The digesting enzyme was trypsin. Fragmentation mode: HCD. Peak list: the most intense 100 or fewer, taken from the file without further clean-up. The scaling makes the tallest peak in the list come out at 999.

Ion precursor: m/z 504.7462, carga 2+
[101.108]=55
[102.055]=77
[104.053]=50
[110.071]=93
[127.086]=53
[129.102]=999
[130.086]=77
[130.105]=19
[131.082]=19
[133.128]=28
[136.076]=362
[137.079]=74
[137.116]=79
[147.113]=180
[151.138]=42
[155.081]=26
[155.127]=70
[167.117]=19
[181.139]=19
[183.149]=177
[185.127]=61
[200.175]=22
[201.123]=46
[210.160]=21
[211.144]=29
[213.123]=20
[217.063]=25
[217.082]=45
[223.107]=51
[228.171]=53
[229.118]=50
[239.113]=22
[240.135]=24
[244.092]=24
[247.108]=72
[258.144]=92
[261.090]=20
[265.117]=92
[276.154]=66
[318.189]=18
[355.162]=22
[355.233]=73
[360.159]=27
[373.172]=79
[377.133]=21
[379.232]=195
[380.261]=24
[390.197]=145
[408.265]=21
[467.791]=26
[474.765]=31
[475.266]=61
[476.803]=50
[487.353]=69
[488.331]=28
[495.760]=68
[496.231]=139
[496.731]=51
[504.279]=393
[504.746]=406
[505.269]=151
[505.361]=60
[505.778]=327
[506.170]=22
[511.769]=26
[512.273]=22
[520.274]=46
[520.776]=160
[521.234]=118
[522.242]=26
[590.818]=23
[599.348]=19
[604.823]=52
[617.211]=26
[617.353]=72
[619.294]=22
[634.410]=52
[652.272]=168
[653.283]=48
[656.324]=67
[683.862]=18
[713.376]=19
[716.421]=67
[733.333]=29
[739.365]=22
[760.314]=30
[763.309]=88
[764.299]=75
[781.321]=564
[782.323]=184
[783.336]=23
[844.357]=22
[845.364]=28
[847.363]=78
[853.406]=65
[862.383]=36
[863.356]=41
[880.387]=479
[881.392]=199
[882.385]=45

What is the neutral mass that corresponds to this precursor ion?
With 1.00728 as the proton mass, (m/z − 1.00728) × 2 = 1007.478 Da.

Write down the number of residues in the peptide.
It has 8 residues.

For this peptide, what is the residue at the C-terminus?
K, lysine.

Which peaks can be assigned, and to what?
y1 +K at 147.11, y2 +E at 276.15, y3 +N at 390.20, y4 +M at 521.23, y5 +M at 652.27, y6 +E at 781.32, y7 +V at 880.39, b2 +KV at 228.17, b5 +EMM at 619.29, b6 +N at 733.33, b7 +E at 862.38, y1-18 at 129.10, y1-17 at 130.09, y2-18 at 258.14, y3-17 at 373.17, y6-18 at 763.31, y6-17 at 764.30, y7-17 at 863.36, b2-18 at 210.16, b2-17 at 211.14, b7-18 at 844.36, b7-17 at 845.36, a1 at 101.11, a2 at 200.18, prec-17^2 at 496.23, prec^2 at 504.75, int VEM at 360.16, int EMMN at 506.17, immonium E at 102.06, immonium M at 104.05, y1-18 M+1 at 130.11, prec-17^2 M+1 at 496.73, y6 M+1 at 782.32, y7 M+1 at 881.39

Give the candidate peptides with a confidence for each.
KVEMMNEK, 99%

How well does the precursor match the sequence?
With a calculated m/z of 504.7463, the error comes to -0.1 ppm.

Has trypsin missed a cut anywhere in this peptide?
1, C-terminal to K1.

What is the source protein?
Cytoplasmic 60S subunit biogenesis factor ZNF622 (ZNF622, Q969S3), residues 105 to 112.